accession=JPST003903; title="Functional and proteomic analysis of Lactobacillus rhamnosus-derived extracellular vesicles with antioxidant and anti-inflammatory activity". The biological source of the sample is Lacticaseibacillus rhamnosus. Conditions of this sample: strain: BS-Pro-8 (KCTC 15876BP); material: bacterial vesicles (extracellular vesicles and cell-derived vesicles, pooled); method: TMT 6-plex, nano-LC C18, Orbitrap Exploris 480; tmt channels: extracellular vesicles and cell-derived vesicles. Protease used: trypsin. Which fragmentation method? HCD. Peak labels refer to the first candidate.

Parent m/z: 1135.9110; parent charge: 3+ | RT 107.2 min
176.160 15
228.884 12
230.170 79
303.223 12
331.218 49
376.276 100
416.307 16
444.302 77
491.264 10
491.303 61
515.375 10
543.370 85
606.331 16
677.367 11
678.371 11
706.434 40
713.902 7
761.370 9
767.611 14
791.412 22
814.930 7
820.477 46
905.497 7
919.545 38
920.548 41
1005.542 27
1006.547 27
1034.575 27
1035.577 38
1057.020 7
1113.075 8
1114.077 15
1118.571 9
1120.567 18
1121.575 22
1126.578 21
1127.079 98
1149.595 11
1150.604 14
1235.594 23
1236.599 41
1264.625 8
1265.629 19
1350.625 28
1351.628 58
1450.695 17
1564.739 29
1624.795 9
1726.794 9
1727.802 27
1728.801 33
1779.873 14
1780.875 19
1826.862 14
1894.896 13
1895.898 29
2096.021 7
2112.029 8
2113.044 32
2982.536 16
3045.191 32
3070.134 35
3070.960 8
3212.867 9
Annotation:
intact tag 230.170
a1 303.223
b1 331.218
a2 416.307
b2 444.302
y2 491.303
y11 2+ 713.902
y13 2+ 814.930
b21-NH3 2+ 1236.599
Candidate peptides:
1. [+229.1629]-TLEEGQAVTFEVEDSDRGPQAVNVNK[+229.1629]D: about even, 60%
Probably co-isolated: [+229.1629]-TIVYNVNDDTLNADDK[+229.1629], charge 2, m/z 1134.58; its peaks: y1 376.276, b3 543.370, y3 606.331, y4 677.367, b4 706.434, y5 791.412, b5 820.477, b6 919.545, y7 1005.542, y8 1120.567, y9 1235.594